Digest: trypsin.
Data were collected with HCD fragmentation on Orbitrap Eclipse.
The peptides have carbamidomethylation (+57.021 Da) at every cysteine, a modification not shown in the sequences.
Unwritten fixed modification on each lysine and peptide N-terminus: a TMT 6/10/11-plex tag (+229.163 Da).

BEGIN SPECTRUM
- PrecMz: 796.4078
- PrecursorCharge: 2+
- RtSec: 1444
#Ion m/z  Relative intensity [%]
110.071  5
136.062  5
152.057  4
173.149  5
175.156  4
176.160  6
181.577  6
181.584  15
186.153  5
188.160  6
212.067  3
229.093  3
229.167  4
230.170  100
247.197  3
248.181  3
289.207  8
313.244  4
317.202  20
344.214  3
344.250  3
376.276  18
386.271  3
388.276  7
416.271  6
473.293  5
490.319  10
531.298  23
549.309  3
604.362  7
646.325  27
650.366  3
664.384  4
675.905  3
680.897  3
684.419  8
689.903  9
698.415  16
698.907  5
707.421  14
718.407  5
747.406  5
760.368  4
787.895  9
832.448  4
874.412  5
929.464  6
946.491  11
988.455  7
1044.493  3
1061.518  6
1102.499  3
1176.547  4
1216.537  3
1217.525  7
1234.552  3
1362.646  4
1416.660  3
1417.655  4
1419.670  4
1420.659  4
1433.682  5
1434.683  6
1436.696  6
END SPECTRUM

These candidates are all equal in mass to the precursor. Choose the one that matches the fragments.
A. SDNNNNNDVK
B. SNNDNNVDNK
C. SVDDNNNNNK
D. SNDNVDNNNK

SVDDNNNNNK, option C. How many b and y ions match? 3 for A, 5 for B, 17 for C and 9 for D.

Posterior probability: 99%
Annotation:
intact tag 230.170
b4 646.325
b3 531.298
b1 317.202
y1 376.276
y6 946.491
y2 490.319
precursor-NH3 2+ 787.895
a1 289.207
b7 988.455
a2 388.276
y3 604.362
b2 416.271
y7 1061.518
y6-NH3 929.464
b6 874.412
y4 718.407
y2-NH3 473.293
y5 832.448
b5 760.368
y8 1176.547
b9 1216.537
b8 1102.499
y7-NH3 1044.493